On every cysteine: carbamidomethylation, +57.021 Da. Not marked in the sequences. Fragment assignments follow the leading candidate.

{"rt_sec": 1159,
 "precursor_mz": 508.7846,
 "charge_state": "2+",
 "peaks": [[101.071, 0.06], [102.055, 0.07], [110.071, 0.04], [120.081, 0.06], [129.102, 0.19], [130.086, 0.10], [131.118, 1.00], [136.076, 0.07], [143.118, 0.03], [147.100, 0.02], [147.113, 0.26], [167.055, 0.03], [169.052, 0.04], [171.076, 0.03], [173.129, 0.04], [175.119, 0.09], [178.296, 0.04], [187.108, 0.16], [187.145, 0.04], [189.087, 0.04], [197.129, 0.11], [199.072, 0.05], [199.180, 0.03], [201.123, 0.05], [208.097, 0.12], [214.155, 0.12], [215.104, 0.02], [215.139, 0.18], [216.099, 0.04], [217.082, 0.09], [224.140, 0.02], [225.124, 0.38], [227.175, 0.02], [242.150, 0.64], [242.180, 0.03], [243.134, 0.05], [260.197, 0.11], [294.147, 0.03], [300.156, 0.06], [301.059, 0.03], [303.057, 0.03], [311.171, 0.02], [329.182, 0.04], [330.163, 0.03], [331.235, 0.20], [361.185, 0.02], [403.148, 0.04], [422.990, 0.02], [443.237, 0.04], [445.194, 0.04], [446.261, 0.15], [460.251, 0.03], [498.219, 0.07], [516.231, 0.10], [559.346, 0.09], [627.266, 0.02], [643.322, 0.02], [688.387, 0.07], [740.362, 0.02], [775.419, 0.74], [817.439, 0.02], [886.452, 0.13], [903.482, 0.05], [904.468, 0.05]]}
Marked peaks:
ion	m/z
y_1	147.113
y_2	260.197
y_3	331.235
y_4	446.261
y_5	559.346
y_6	688.387
y_7	775.419
y_8	903.482
b_2	242.150
b_3	329.182
y_1-H2O	129.102
y_1-NH3	130.086
y_8-NH3	886.452
y_8-H2O++	443.237
b_2-H2O	224.140
b_2-NH3	225.124
b_3-H2O	311.171
a_2	214.155
SE-CO internal	189.087
SE-H2O internal	199.072
EI-CO internal	215.139
QS internal	216.099
SE internal	217.082
EI internal	243.134
IDA internal	300.156
SEI internal	330.163
SEID internal	445.194
immonium Q	101.071
immonium E	102.055
Suggested sequence: LQSEIDALK, 0.99
Elemental formula: C44H77N11O16; Explained intensity: 61%; Bond coverage: 8 of 8; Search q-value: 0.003; Residues whose order the peaks leave open: none

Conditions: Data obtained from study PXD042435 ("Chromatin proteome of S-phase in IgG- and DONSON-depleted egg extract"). The sample material stems from Xenopus laevis. Sample details: material: egg extract replicating chromatin; fraction: band 08. Digestion was done with trypsin. Note that the instrument was Orbitrap Fusion Lumos.